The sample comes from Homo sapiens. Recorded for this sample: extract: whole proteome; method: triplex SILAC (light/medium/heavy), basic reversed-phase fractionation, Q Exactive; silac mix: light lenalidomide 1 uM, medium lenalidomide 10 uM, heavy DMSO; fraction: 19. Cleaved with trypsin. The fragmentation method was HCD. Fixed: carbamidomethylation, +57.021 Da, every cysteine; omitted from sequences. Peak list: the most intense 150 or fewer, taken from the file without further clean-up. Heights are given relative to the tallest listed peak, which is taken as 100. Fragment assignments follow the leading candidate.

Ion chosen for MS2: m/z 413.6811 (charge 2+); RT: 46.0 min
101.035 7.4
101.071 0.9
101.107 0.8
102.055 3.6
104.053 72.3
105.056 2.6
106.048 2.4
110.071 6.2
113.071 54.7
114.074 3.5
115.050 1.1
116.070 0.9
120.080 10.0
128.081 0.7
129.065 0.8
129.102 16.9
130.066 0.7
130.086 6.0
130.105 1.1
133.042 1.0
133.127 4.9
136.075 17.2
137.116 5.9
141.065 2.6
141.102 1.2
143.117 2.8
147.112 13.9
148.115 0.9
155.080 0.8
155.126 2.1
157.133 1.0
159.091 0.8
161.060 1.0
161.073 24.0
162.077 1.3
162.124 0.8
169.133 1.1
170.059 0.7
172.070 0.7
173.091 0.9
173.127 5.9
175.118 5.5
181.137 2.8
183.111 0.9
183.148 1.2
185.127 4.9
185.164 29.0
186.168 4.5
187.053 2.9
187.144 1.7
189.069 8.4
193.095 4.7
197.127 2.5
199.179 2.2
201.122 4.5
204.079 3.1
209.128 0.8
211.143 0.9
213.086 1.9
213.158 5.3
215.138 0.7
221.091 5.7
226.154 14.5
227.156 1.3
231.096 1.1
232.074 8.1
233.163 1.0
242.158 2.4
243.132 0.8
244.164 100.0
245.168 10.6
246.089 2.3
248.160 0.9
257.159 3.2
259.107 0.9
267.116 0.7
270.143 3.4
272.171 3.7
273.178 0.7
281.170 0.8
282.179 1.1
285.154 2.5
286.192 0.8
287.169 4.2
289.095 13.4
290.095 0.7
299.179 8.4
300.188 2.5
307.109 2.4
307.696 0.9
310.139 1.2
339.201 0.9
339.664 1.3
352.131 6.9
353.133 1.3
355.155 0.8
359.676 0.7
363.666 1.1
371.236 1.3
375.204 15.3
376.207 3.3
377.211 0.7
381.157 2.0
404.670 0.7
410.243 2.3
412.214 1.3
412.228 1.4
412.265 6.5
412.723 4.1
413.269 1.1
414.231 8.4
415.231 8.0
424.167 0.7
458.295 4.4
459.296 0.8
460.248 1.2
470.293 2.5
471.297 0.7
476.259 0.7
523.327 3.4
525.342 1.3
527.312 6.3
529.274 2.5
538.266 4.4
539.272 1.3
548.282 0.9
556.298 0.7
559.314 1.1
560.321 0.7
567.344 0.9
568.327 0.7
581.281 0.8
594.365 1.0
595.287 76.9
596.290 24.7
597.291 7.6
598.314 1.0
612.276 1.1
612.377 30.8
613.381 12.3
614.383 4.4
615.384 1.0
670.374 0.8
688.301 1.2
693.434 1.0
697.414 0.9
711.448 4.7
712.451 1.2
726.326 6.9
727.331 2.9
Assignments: 147.112 (y1) | 244.164 (y2) | 375.204 (y3) | 538.266 (y4) | 595.287 (y5) | 726.326 (y6) | 363.666 (y6++) | 101.035 (b1) | 232.074 (b2) | 289.095 (b3) | 129.102 (y1-H2O) | 130.086 (y1-NH3) | 226.154 (y2-H2O) | 355.155 (y6-NH3++) | 204.079 (a2) | 161.073 (internal-MG-CO) | 189.069 (internal-MG) | 193.095 (internal-GY-CO) | 221.091 (internal-GY) | 352.131 (internal-MGY) | 101.107 (imm. K) | 104.053 (imm. M) | 136.075 (imm. Y) | 105.056 (imm. M isotope) | 130.105 (y1-H2O isotope) | 148.115 (y1 isotope) | 162.077 (internal-MG-CO isotope) | 227.156 (y2-H2O isotope) | 245.168 (y2 isotope) | 290.095 (b3 isotope) | 353.133 (internal-MGY isotope) | 376.207 (y3 isotope) | 377.211 (y3 2nd isotope) | 539.272 (y4 isotope) | 596.290 (y5 isotope) | 597.291 (y5 2nd isotope) | 727.331 (y6 isotope)
Hits:
1) [+43.0058]-GMGYMPK: 99%
PTMs: carbamylation on the N-terminus
Formula: C35H55N9O10S2
Precursor error: -4.5 ppm
Explained intensity: 57%
Cleavages seen: 6 of 6
Observed mass: 825.348 Da
Stretches of unproven order: none